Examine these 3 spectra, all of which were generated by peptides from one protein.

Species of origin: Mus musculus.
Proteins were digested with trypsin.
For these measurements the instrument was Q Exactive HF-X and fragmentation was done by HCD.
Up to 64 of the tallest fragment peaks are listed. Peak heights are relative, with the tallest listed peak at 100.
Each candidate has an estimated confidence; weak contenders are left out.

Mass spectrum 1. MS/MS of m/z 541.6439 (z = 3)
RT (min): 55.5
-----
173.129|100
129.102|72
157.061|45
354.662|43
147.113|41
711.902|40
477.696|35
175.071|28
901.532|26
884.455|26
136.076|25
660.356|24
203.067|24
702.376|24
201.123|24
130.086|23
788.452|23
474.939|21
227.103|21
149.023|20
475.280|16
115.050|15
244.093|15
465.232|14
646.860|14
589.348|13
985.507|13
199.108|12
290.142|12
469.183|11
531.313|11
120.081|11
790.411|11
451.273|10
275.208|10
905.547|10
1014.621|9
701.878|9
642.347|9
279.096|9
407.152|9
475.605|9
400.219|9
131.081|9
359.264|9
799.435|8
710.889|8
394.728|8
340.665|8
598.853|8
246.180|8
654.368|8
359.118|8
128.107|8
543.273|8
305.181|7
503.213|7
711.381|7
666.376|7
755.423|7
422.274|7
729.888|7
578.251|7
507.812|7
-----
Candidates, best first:
* SLPEYKELLQFKK (high)
Peak annotations: 173.129 [a2], 129.102 [y1-H2O], 147.113 [y1], 711.902 [y11++], 136.076 [imm. Y], 201.123 [b2], 130.086 [y1-NH3], 474.939 [y11+++], 120.081 [imm. F], 275.208 [y2], 905.547 [y7], 598.853 [y9++], 654.368 [y10-H2O++], 422.274 [y3]
Probable co-eluting peptide: SDQDYILKEGDLVK, charge 3, m/z 541.61; its peaks: 203.067 [b2], 246.180 [y2], 359.264 [y3], 531.313 [y5], 660.356 [y6], 788.452 [y7], 901.532 [y8], 1014.621 [y9]

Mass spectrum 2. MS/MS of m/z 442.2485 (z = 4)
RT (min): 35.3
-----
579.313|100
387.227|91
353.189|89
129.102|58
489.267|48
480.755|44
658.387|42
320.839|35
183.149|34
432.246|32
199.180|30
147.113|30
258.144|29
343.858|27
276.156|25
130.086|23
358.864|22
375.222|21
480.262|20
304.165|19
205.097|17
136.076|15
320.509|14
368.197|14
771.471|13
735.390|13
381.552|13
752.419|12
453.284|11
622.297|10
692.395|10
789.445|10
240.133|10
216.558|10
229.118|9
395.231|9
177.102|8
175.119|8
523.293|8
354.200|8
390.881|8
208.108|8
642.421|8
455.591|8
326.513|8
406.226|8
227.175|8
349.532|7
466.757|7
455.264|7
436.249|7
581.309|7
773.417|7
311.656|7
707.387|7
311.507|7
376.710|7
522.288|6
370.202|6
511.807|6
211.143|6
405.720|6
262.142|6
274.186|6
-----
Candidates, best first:
* HQREALKNPIGFVEK (high)
Peak annotations: 579.313 [y5], 129.102 [y1-H2O], 489.267 [b8++], 480.755 [b8-NH3++], 183.149 [internal PI-CO], 432.246 [b7++], 147.113 [y1], 258.144 [y2-H2O], 276.156 [y2], 130.086 [y1-NH3], 358.864 [b9+++], 375.222 [y3], 480.262 [b8-H2O++], 304.165 [internal GFV], 205.097 [internal GF], 368.197 [b6++], 735.390 [b6], 453.284 [internal LKNP], 622.297 [b5], 692.395 [y6], 789.445 [y7], 229.118 [internal VE], 395.231 [y7++], 177.102 [internal GF-CO], 208.108 [b5+++], 326.513 [b8+++], 311.656 [b5++], 522.288 [y4], 211.143 [internal PI]

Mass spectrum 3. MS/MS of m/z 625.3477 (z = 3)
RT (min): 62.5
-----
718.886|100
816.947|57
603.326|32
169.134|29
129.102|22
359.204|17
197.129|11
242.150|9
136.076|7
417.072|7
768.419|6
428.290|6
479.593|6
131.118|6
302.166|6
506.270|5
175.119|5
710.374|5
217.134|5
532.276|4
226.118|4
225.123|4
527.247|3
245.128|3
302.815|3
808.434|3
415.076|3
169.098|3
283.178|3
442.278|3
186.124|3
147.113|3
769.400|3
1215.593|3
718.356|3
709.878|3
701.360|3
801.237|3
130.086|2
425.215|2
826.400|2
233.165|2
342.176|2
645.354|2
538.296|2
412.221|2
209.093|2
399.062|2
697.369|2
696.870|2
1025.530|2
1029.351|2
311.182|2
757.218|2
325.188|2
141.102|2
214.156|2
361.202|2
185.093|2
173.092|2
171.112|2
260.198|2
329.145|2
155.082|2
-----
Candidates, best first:
* AGIPVPGRTPNLYIYSR (high)
Peak annotations: 718.886 [y12++], 816.947 [y14++], 169.134 [internal PV-CO], 197.129 [internal PV], 242.150 [b3], 136.076 [imm. Y], 768.419 [y13++], 175.119 [y1], 710.374 [y12-NH3++], 527.247 [internal YIYS], 245.128 [y2-NH3], 808.434 [y14-NH3++], 709.878 [y12-H2O++], 701.360 [y5], 425.215 [y3], 342.176 [y5-H2O++], 538.296 [y4], 1025.530 [y8], 311.182 [internal PGR], 325.188 [internal PNL], 214.156 [a3], 171.112 [internal GI], 155.082 [internal PG]

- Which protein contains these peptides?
  ZZ-type zinc finger-containing protein 3 (Zzz3, Q6KAQ7).

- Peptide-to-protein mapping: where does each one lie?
  HQREALKNPIGFVEK (537-551), AGIPVPGRTPNLYIYSR (716-732), SLPEYKELLQFKK (795-807).

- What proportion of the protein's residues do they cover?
  5% of the protein: 45 of 910 residues.